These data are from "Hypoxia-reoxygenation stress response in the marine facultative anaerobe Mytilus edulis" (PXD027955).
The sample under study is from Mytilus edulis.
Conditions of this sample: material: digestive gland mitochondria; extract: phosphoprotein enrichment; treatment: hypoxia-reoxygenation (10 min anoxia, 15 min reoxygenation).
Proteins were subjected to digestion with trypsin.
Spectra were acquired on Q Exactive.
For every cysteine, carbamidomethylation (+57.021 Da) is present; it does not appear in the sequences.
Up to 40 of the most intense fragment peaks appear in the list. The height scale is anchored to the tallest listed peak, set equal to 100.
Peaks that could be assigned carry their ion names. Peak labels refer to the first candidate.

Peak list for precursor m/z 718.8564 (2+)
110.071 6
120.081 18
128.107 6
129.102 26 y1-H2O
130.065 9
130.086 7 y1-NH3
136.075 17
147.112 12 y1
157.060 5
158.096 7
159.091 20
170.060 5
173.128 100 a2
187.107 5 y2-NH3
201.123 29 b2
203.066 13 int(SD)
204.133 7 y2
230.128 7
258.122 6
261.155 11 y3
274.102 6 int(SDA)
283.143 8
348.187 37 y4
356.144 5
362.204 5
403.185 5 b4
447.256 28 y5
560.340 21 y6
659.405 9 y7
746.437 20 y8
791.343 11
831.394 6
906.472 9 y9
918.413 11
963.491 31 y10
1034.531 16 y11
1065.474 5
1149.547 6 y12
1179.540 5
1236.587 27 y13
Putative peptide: SISDAGCSVIVSGGK
Reliability: 99%
PTMs: only the fixed ones
Chemical formula: C58H101N17O23S
Mass error: +0.4 ppm
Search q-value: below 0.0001
Protein's organism: Mytilus edulis
Order not fixed by the main ion series: S1-I2